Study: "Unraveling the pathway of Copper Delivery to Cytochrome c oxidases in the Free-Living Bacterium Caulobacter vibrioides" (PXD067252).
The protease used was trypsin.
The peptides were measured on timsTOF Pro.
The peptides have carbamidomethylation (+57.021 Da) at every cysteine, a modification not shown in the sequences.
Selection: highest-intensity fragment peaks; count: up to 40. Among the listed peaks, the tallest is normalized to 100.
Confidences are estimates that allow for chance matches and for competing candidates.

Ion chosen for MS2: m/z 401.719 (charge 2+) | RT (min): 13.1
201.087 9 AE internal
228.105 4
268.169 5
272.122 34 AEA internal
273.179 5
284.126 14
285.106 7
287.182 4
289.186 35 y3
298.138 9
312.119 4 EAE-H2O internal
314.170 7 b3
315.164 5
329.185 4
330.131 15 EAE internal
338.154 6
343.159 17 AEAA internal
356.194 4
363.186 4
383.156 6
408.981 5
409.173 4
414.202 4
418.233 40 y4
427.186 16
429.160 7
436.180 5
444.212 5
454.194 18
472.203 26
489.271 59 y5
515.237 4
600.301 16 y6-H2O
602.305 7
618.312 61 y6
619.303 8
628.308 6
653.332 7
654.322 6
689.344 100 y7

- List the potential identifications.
  LAEAEAAK 0.99

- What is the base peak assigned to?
  m/z: 689.344 | Ion: y7 | Description: the last 7 residues (AEAEAAK), charge 1+

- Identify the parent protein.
  Valine--tRNA ligase (valS, Q9A8N3), residues 885 to 892.

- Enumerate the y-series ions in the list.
  y3, y4, y5, y6 and y7.

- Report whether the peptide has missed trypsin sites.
  The peptide contains none.